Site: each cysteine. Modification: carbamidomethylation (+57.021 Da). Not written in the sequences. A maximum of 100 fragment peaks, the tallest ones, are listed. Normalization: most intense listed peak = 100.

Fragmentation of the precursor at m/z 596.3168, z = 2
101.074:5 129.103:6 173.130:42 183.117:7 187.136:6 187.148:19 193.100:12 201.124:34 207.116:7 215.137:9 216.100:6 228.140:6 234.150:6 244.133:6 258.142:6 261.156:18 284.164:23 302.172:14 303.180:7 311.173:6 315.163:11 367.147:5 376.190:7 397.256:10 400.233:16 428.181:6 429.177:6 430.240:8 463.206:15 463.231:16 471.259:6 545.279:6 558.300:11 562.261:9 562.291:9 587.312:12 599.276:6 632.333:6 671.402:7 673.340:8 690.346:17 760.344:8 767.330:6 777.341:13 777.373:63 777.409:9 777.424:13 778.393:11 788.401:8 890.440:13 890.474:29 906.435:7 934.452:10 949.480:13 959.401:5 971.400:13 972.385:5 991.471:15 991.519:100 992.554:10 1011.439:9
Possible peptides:
* TVTISQVSDNK	99%
Mods: none | Chemical formula: C49H86N14O20 | Measured neutral mass: 1190.619 Da
Annotation:
y1-H2O: 129.103
a2: 173.130
b2: 201.124
int SQ: 216.100
y2-NH3: 244.133
y2: 261.156
b3-H2O: 284.164
b3: 302.172
y3: 376.190
y4: 463.206
y5: 562.291
prec-H2O^2: 587.312
y6: 690.346
y7-NH3: 760.344
y7: 777.373
y8: 890.474
y9: 991.519

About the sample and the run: Species sampled: Homo sapiens. The enzyme used for digestion was trypsin. What were the spectra measured on? TripleTOF 5600.